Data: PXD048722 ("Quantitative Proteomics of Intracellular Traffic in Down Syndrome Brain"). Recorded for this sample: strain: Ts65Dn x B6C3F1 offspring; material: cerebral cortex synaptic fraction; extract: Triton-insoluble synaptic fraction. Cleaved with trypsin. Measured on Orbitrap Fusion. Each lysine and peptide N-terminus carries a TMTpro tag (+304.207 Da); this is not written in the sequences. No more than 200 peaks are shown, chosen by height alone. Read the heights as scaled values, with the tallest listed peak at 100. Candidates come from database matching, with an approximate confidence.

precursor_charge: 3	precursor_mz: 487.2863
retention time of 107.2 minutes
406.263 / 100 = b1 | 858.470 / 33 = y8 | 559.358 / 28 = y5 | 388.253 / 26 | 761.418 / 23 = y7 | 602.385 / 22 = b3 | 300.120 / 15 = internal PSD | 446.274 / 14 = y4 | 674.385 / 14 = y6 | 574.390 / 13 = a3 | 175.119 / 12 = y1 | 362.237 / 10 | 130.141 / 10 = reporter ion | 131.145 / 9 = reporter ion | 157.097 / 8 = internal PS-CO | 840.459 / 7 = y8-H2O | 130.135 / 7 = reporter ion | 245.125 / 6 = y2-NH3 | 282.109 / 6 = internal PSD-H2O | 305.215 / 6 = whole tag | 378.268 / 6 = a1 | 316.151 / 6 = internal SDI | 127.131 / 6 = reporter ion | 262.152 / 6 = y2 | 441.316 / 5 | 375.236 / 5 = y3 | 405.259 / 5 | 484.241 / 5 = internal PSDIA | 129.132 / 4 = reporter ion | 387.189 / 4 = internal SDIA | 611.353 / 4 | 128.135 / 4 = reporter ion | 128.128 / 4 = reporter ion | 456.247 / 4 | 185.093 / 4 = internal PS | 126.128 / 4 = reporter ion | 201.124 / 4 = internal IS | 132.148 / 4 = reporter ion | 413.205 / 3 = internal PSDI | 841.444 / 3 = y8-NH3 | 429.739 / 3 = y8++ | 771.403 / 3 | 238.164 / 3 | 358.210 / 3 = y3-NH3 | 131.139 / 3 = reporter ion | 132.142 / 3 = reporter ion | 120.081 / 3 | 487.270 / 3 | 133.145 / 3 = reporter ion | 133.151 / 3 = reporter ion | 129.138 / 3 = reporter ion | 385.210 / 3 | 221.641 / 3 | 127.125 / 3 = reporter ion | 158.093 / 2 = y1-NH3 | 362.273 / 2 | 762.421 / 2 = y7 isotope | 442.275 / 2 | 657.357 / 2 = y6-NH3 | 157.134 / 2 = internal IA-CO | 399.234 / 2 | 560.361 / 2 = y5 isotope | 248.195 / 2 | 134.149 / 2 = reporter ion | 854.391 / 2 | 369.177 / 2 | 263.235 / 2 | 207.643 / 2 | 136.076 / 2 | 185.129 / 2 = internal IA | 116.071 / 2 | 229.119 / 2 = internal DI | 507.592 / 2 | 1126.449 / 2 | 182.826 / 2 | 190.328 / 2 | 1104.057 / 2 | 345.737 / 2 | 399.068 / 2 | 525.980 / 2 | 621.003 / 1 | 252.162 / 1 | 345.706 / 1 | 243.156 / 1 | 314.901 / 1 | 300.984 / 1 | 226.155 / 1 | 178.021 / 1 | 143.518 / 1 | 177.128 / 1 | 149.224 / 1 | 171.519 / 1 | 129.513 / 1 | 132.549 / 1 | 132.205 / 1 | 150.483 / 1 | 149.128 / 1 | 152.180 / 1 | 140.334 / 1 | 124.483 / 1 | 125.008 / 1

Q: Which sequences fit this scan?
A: TPVPSDIAISR
Probability: 99%
Lower-ranked matches: -

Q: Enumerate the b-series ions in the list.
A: b1 and b3.

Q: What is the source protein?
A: C-1-tetrahydrofolate synthase, cytoplasmic (Mthfd1, Q922D8), residues 314 to 324.

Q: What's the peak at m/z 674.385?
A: The peak at m/z 674.385 is y6: the last 6 residues (DIAISR), charge 1+.

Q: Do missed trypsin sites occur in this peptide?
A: It has none.